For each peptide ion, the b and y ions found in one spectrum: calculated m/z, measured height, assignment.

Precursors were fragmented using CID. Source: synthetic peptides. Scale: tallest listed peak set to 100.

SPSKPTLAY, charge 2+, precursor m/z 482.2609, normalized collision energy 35
182.081: 54.6 "y1"
185.092: 15.7 "b2"
249.140: 0.1 "b5(2+)"
253.118: 25.9 "y2"
272.124: 1.3 "b3"
356.205: 2.0 "b7(2+)"
366.202: 1.5 "y3"
390.219: 1.6 "y7(2+)"
391.724: 31.1 "b8(2+)"
400.219: 11.9 "b4"
438.745: 21.1 "y8(2+)"
497.272: 0.1 "b5"
564.303: 11.5 "y5"
598.320: 5.5 "b6"
692.398: 4.2 "y6"
711.404: 39.9 "b7"
779.430: 25.6 "y7"
782.441: 100.0 "b8"
876.483: 0.6 "y8"

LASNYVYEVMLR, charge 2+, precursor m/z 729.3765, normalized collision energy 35
272.160: 1.7 "b3"
288.203: 7.4 "y2"
386.203: 2.4 "b4"
405.713: 0.6 "y6(2+)"
419.243: 24.7 "y3"
455.247: 0.6 "y7(2+)"
518.312: 18.8 "y4"
536.778: 1.3 "y8(2+)"
549.267: 16.9 "b5"
593.800: 6.9 "y9(2+)"
637.316: 14.6 "y10(2+)"
647.354: 27.2 "y5"
648.335: 21.4 "b6"
672.834: 6.8 "y11(2+)"
810.418: 100.0 "y6"
811.398: 27.1 "b7"
909.486: 75.4 "y7"
940.441: 5.9 "b8"
1039.510: 11.1 "b9"
1072.550: 23.1 "y8"
1170.550: 7.0 "b10"
1186.593: 9.0 "y9"
1273.625: 19.8 "y10"
1283.634: 4.0 "b11"
1344.662: 1.8 "y11"

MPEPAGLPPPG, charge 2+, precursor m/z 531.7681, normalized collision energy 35
173.092: 5.4 "y2"
229.101: 0.3 "b2"
270.145: 7.0 "y3"
358.143: 1.0 "b3"
367.198: 79.2 "y4"
455.196: 0.3 "b4"
480.282: 4.4 "y5"
526.233: 0.2 "b5"
537.303: 0.1 "y6"
583.254: 1.9 "b6"
608.340: 0.1 "y7"
696.339: 100.0 "b7"
705.393: 1.0 "y8"
793.391: 8.4 "b8"
834.436: 0.2 "y9"
890.444: 2.7 "b9"
931.488: 0.2 "y10"

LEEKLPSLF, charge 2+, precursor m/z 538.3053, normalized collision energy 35
166.086: 12.4 "y1"
243.134: 34.2 "b2"
279.170: 5.6 "y2"
355.708: 0.4 "b6(2+)"
366.202: 1.0 "y3"
372.177: 6.1 "b3"
399.224: 1.9 "b7(2+)"
417.242: 0.3 "y7(2+)"
455.766: 32.6 "b8(2+)"
463.255: 37.8 "y4"
481.763: 4.0 "y8(2+)"
500.271: 10.4 "b4"
576.339: 6.7 "y5"
613.356: 32.2 "b5"
704.434: 13.4 "y6"
710.408: 3.4 "b6"
797.440: 13.5 "b7"
833.477: 100.0 "y7"
910.524: 53.1 "b8"
962.519: 5.9 "y8"

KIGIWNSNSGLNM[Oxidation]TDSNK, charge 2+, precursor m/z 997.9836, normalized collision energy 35
299.208: 5.0 "b3"
348.188: 16.5 "y3"
412.292: 9.8 "b4"
463.215: 5.3 "y4"
498.227: 2.1 "y9(2+)"
529.275: 4.2 "b10(2+)"
541.743: 3.0 "y10(2+)"
564.262: 9.7 "y5"
598.371: 8.1 "b5"
598.764: 8.1 "y11(2+)"
642.280: 2.8 "y12(2+)"
699.302: 3.3 "y13(2+)"
711.298: 17.4 "y6"
712.414: 11.2 "b6"
716.356: 11.0 "b13(2+)"
766.880: 5.0 "b14(2+)"
792.341: 14.7 "y14(2+)"
799.446: 14.1 "b7"
824.393: 6.6 "b15(2+)"
825.341: 19.2 "y7"
867.909: 12.3 "b16(2+)"
877.394: 15.3 "y16(2+)"
913.489: 31.7 "b8"
924.931: 29.8 "b17(2+)"
933.936: 100.0 "y17(2+)"
938.425: 21.1 "y8"
1000.521: 1.3 "b9"
1057.542: 7.2 "b10"
1082.478: 9.6 "y10"
1170.627: 24.6 "b11"
1196.521: 18.3 "y11"
1283.553: 15.4 "y12"
1284.670: 31.0 "b12"
1397.596: 14.3 "y13"
1431.705: 7.2 "b13"
1532.753: 5.2 "b14"
1583.675: 21.4 "y14"
1647.780: 12.9 "b15"
1696.760: 3.9 "y15"
1734.812: 2.3 "b16"
1753.781: 5.2 "y16"
1848.854: 5.5 "b17"
1866.865: 1.3 "y17"

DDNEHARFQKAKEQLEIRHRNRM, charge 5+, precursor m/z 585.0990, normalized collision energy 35
210.605: 0.2 "y3(2+)"
231.061: 10.1 "b2"
238.459: 0.4 "y5(3+)"
280.119: 0.6 "b7(3+)"
290.493: 0.4 "y6(3+)"
306.106: 1.5 "b5(2+)"
306.159: 1.5 "y2"
341.625: 0.8 "b6(2+)"
345.104: 3.6 "b3"
357.185: 4.4 "y5(2+)"
371.828: 1.0 "b9(3+)"
414.527: 1.3 "b10(3+)"
419.676: 5.5 "b7(2+)"
420.202: 6.5 "y3"
435.235: 1.1 "y6(2+)"
438.206: 1.2 "b11(3+)"
474.147: 6.2 "b4"
480.904: 3.6 "b12(3+)"
491.777: 17.5 "y7(2+)"
493.210: 6.6 "b8(2+)"
494.597: 10.3 "y11(3+)"
523.918: 16.5 "b13(3+)"
557.239: 25.9 "b9(2+)"
560.974: 100.0 "y13(3+)"
566.605: 24.9 "b14(3+)"
603.672: 25.5 "y14(3+)"
611.206: 11.6 "b5"
621.286: 7.3 "b10(2+)"
647.313: 12.1 "b16(3+)"
656.805: 5.2 "b11(2+)"
676.870: 13.6 "y10(2+)"
682.243: 7.6 "b6"
695.381: 29.7 "y16(3+)"
713.362: 3.0 "y5"
720.853: 5.8 "b12(2+)"
737.042: 5.8 "b18(3+)"
741.391: 16.1 "y11(2+)"
747.415: 3.1 "y17(3+)"
771.094: 5.9 "y18(3+)"
782.728: 1.2 "b19(3+)"
785.374: 9.9 "b13(2+)"
805.439: 4.7 "y12(2+)"
816.780: 2.3 "y19(3+)"
838.344: 3.0 "b7"
840.957: 5.1 "y13(2+)"
849.403: 1.9 "b14(2+)"
869.464: 0.3 "y6"
872.776: 0.6 "b21(3+)"
905.005: 1.9 "y14(2+)"
905.945: 1.9 "b15(2+)"
924.810: 0.5 "b22(3+)"
936.151: 0.4 "y22(3+)"
970.466: 12.1 "b16(2+)"
982.548: 0.2 "y7"
985.412: 1.1 "b8"
1042.568: 0.3 "y16(2+)"
1105.059: 0.1 "b18(2+)"
1111.590: 0.1 "y8"
1113.471: 1.0 "b9"
1120.619: 0.1 "y17(2+)"
1156.137: 0.1 "y18(2+)"
1224.667: 0.2 "y19(2+)"
1224.674: 0.2 "y9"
1241.566: 0.2 "b10"
1312.603: 0.2 "b11"
1440.698: 0.1 "b12"

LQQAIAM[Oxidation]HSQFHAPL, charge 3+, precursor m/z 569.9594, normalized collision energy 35
219.129: 0.3 "y4(2+)"
229.155: 8.9 "y2"
242.150: 13.1 "b2"
300.192: 1.8 "y3"
370.208: 3.8 "b3"
400.208: 0.5 "y7(2+)"
437.251: 2.0 "y4"
441.246: 3.2 "b4"
455.234: 1.6 "b8(2+)"
468.738: 2.0 "y8(2+)"
542.256: 8.2 "y9(2+)"
554.330: 4.4 "b5"
577.774: 4.4 "y10(2+)"
584.319: 1.7 "y5"
625.367: 1.1 "b6"
634.316: 12.8 "y11(2+)"
636.314: 0.5 "b11(2+)"
669.835: 25.6 "y12(2+)"
704.843: 6.3 "b12(2+)"
712.378: 1.3 "y6"
733.864: 100.0 "y13(2+)"
740.362: 26.1 "b13(2+)"
772.402: 1.1 "b7"
788.888: 0.8 "b14(2+)"
797.893: 3.7 "y14(2+)"
799.410: 1.9 "y7"
909.461: 0.3 "b8"
936.469: 0.7 "y8"
996.493: 0.1 "b9"
1083.504: 0.2 "y9"
1124.552: 0.1 "b10"
1154.541: 0.2 "y10"
1267.625: 0.1 "y11"
1271.620: 0.1 "b11"

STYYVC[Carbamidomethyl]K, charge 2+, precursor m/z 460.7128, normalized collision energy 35
147.113: 1.7 "y1"
189.087: 25.7 "b2"
307.143: 5.2 "y2"
352.150: 5.1 "b3"
366.673: 16.0 "y5(2+)"
406.212: 12.1 "y3"
417.197: 2.2 "y6(2+)"
515.214: 5.2 "b4"
569.275: 29.4 "y4"
614.282: 1.5 "b5"
732.339: 100.0 "y5"
774.313: 3.4 "b6"
833.386: 0.5 "y6"

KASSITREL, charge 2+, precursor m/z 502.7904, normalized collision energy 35
200.139: 12.4 "b2"
244.147: 0.7 "b5(2+)"
261.145: 1.0 "y2"
287.171: 3.9 "b3"
316.192: 0.4 "y5(2+)"
372.722: 6.3 "b7(2+)"
374.203: 2.6 "b4"
403.224: 0.6 "y7(2+)"
417.246: 8.4 "y3"
437.243: 18.8 "b8(2+)"
487.287: 11.9 "b5"
518.293: 31.5 "y4"
588.335: 2.3 "b6"
631.377: 17.3 "y5"
718.409: 25.2 "y6"
744.436: 3.8 "b7"
805.441: 94.6 "y7"
873.479: 1.0 "b8"
876.479: 100.0 "y8"

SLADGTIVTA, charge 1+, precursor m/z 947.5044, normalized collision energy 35
272.160: 0.7 "b3"
290.171: 0.6 "y3"
387.187: 4.6 "b4"
403.255: 1.3 "y4"
444.209: 2.0 "b5"
504.303: 1.5 "y5"
545.257: 10.6 "b6"
561.324: 5.1 "y6"
658.341: 64.5 "b7"
676.351: 12.3 "y7"
747.388: 12.3 "y8"
757.409: 100.0 "b8"
858.457: 71.8 "b9"
860.472: 0.8 "y9"